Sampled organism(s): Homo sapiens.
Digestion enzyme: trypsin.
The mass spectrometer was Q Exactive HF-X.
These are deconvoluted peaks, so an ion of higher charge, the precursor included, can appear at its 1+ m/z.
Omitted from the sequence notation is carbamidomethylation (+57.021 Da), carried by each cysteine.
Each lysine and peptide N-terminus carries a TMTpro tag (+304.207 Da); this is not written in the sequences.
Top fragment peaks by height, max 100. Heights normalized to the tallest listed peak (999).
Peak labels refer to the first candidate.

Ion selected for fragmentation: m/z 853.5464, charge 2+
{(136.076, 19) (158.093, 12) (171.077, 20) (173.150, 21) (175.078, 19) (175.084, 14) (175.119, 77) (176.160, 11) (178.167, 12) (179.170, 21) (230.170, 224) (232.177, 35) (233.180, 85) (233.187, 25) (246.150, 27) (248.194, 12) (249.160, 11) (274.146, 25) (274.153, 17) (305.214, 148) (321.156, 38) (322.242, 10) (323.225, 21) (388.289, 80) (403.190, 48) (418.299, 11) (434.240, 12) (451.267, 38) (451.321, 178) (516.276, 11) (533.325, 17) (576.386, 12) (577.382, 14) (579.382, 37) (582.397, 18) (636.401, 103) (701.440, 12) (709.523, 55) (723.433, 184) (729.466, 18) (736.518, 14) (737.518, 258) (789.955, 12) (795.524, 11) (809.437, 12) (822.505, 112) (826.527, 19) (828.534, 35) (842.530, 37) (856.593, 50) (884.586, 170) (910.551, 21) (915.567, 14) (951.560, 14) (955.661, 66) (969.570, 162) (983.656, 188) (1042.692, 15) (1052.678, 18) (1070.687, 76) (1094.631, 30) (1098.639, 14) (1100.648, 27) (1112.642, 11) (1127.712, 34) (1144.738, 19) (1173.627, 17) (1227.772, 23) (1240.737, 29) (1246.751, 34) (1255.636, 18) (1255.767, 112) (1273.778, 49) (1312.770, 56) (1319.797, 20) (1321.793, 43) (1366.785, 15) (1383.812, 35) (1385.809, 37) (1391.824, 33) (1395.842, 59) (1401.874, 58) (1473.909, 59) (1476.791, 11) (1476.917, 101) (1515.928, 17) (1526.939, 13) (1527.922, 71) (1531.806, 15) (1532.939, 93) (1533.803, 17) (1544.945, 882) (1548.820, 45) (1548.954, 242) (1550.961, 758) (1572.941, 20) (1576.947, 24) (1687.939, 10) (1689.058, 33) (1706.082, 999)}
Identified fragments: 1706.082 = prec, 737.518 = b1, 983.656 = b3, 723.433 = y4, 451.321 = y1, 884.586 = b2, 969.570 = y6, 305.214 = cleaved tag, 822.505 = y5, 1255.767 = b6, 636.401 = y3, 1070.687 = b4, 955.661 = a3, 709.523 = a1, 856.593 = a2, 579.382 = y2, 1127.712 = b5, 1227.772 = a6, 1052.678 = b4-18, 1042.692 = a4, 951.560 = y6-18
Proposed peptide: KFVSGQK 99%
Formula: C60[13C]21H135N13[15N]6O19
Monoisotopic mass: 1705.0708 Da
Precursor error: +4.3 ppm
Bonds covered: 6 of 6
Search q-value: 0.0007
Source protein: Cytochrome b-c1 complex subunit 2, mitochondrial (UQCRC2, P22695)
Location: 430-436
Neutral mass: 1705.078 Da
Residues whose order the peaks leave open: none